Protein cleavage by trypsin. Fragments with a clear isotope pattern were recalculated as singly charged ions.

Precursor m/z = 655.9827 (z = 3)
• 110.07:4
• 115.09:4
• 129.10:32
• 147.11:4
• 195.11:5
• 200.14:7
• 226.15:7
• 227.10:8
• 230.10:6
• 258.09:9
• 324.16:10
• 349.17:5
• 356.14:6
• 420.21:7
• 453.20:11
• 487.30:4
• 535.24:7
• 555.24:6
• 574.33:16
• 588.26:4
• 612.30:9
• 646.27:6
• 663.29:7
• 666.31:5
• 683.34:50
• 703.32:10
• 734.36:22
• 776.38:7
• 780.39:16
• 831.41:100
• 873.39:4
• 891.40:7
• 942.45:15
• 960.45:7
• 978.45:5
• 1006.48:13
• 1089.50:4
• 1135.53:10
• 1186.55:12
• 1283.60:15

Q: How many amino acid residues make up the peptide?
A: Length: 17 residues.

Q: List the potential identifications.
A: KPEQEAPPEEPC[+57.0215]SSRPK - 99%

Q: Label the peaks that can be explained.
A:
831.41,y7
683.34,b6
129.10,y1-H2O
734.36,y6
574.33,y5
780.39,b7
1283.60,y11
942.45,y8-H2O
1006.48,b9
1186.55,y10
453.20,internal PPEE
1135.53,b10
324.16,internal PPE
612.30,b5
258.09,internal PC[+57.0215]
227.10,internal PE
960.45,y8
226.15,b2
555.24,internal PEQEA
356.14,internal PEE
230.10,internal PC[+57.0215]-CO
666.31,b6-NH3
195.11,internal PP
147.11,y1
588.26,internal PC[+57.0215]SSR
1089.50,y9
487.30,y4

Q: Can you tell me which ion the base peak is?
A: The ion at m/z 831.41 is y7, corresponding to the last 7 residues (PCSSRPK), charge 1+.

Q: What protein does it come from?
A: Uncharacterized protein LOC118279744 (LOC118279744, A0A9R0F1E2, Spodoptera frugiperda), residues 175 to 191; the same sequence is also encoded elsewhere (other genes: 1).

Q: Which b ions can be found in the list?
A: b2, b5, b6, b7, b9 and b10.

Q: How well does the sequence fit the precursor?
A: Compared with the calculated m/z (655.9827), the error amounts to 0.0 ppm.